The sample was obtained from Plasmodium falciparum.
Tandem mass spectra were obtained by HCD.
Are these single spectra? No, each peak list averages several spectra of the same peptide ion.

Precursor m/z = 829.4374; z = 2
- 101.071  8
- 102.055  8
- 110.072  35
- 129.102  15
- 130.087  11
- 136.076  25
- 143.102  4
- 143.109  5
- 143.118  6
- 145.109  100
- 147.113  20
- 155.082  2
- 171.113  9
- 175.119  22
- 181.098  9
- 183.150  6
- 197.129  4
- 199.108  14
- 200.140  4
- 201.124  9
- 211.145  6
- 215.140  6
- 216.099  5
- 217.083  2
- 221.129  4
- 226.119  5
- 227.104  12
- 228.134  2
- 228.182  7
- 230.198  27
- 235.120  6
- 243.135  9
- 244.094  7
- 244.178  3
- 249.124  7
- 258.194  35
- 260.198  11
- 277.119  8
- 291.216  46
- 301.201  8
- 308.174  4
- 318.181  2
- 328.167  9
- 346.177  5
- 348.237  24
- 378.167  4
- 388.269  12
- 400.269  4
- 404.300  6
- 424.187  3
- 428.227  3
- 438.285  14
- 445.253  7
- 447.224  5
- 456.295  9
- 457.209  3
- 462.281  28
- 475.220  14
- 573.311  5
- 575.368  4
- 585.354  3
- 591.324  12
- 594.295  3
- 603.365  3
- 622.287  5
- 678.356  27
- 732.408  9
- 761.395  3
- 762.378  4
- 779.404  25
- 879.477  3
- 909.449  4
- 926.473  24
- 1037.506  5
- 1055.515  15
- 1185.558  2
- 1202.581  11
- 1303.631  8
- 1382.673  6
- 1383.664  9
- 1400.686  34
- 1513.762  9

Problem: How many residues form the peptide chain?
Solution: Its length is 12 residues.

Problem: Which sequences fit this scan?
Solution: [iTRAQ4plex]-LPTFEFTSENGK[iTRAQ4plex] - 0.99

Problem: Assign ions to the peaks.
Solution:
102.055,imm(E)
145.109,cleaved tag
171.113,internal-PT-CO
181.098,internal-PT-H2O
199.108,internal-PT
216.099,internal-EN-CO
217.083,internal-SE
221.129,internal-TF-CO
230.198,a(1)
244.094,internal-EN
249.124,internal-TF
258.194,b(1)
277.119,internal-FE
291.216,y(1)
328.167,internal-PTF-H2O
346.177,internal-PTF
348.237,y(2)
378.167,internal-TFE
424.187,internal-FEF
438.285,b(3)-H2O
445.253,y(3)-NH3
456.295,b(3)
462.281,y(3)
475.220,internal-PTFE
573.311,y(4)-H2O
575.368,a(4)
585.354,b(4)-H2O
591.324,y(4)
603.365,b(4)
622.287,internal-PTFEF
678.356,y(5)
732.408,b(5)
761.395,y(6)-H2O
762.378,y(6)-NH3
779.404,y(6)
879.477,b(6)
909.449,y(7)-NH3
926.473,y(7)
1037.506,y(8)-H2O
1055.515,y(8)
1185.558,y(9)-NH3
1202.581,y(9)
1303.631,y(10)
1382.673,y(11)-H2O
1383.664,y(11)-NH3
1400.686,y(11)

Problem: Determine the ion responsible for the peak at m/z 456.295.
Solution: m/z 456.295 corresponds to b(3), i.e. the first 3 residues (LPT), charge 1+.

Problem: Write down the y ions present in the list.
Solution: y1, y2, y3, y4, y5, y6, y7, y8, y9, y10 and y11.

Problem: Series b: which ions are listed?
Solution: b1, b3, b4, b5 and b6.